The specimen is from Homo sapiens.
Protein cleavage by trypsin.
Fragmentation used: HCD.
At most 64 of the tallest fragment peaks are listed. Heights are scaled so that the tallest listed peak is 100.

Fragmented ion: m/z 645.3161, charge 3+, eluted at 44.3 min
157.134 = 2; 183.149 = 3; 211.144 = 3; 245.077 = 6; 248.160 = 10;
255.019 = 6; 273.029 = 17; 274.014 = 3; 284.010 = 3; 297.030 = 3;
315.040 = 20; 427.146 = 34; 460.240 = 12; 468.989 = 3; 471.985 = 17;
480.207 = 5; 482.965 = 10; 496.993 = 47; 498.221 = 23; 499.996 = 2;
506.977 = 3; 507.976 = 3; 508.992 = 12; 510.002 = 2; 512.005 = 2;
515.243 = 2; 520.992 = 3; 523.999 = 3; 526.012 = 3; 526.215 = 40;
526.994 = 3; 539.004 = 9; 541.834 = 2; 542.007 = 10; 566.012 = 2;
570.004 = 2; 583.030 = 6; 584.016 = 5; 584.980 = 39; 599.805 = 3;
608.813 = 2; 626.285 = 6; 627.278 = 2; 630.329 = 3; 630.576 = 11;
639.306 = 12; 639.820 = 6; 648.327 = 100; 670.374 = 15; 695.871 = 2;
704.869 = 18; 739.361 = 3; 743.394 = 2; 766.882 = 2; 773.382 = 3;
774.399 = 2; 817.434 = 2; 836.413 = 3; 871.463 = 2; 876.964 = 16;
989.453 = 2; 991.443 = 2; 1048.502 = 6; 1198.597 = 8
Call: (-17.03)-QAEDVLPPTSDQPLPDTK
Probability correct: 90%
Alternatives: n/a
Mods: cyclisation to pyroglutamate on the N-terminus | Formula: C84H132N20O32 | Mass error: -2.7 ppm | Cleavages seen: 7 of 17 | Source protein: Mediator of RNA polymerase II transcription subunit 9 (MED9, Q9NWA0) | Location: 11-28 | Precursor neutral mass: 1932.926 Da | Order taken from the database: Q1-D4, P8-Q12, P13-L14, P15-D16, T17-K18
Fragment matches:
* 248.160 = y2
* 460.240 = y4
* 670.374 = y6
* 1198.597 = y11
* 599.805 = y11++
* 648.327 = y12++
* 704.869 = y13++
* 427.146 = b4
* 526.215 = b5
* 639.820 = y12-NH3++
* 695.871 = y13-H2O++
* 498.221 = a5
* 183.149 = int. LP-CO
* 211.144 = int. LP
* 245.077 = int. ED